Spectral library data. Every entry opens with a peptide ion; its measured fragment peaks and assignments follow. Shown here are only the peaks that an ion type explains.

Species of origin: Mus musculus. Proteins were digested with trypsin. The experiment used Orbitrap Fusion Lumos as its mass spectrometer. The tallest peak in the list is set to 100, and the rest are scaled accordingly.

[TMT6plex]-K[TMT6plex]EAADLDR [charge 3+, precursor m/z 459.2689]
<pre>
175.118; 100 y1
230.170; 92 tag ion
973.571; 65 b5
403.230; 49 y3
358.739; 22 b2 2+
688.475; 18 a2
158.092; 17 y1-NH3
273.119; 14 y2-NH3
1201.677; 11 b7
789.374; 10 y7
660.331; 9 y6
429.776; 8 b4 2+
290.145; 8 y2
394.257; 8 b3 2+
518.257; 7 y4
112.087; 6 Imm-R-NH3
589.295; 5 y5
386.202; 5 y3-NH3
</pre>
Reliability: 99%

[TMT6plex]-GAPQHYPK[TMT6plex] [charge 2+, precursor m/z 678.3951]
<pre>
473.328; 100 y2
230.170; 45 tag ion
358.229; 37 b2
720.399; 36 b5
583.340; 28 b4
330.233; 24 a2
636.391; 23 y3
883.462; 20 b6
692.404; 18 a5
287.191; 17 b1
376.275; 16 y1
855.467; 16 a6
998.561; 11 y6
555.345; 8 a4
773.451; 8 y4
110.071; 7 Imm-H
526.240; 6 int PQHY
363.177; 5 int PQH
455.281; 4 b3
499.783; 4 y6 2+
669.883; 4 precursor-NH3 2+
259.196; 4 a1
136.075; 4 Imm-Y
301.129; 3 int HY
226.118; 3 int PQ
273.134; 3 int HY-CO
387.229; 2 y4 2+
535.303; 2 y7 2+
618.380; 2 y3-H2O
429.186; 1 int QHY
442.745; 1 y5-NH3 2+
</pre>
Reliability: 99%

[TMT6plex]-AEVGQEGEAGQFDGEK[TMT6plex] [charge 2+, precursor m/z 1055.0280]
<pre>
562.339; 100 y3
430.249; 82 b2
230.169; 77 tag ion
376.275; 31 y1
529.317; 29 b3
301.207; 29 b1
1029.502; 28 b8
402.254; 27 a2
586.339; 24 b4
843.440; 24 b6
714.397; 20 b5
501.322; 18 a3
686.401; 18 a5
677.365; 18 y4
1547.717; 18 b13
1266.615; 17 y10
824.432; 14 y5
273.212; 14 a1
900.461; 14 b7
1009.514; 13 y7
1285.619; 11 b11
1001.509; 10 a8
1580.743; 10 y13
815.446; 9 a6
1080.552; 8 y8
1100.543; 8 b9
952.492; 7 y6
1395.659; 6 y11
505.318; 5 y2
1529.705; 5 b13-H2O
258.108; 4 int QE
</pre>
Reliability: 99%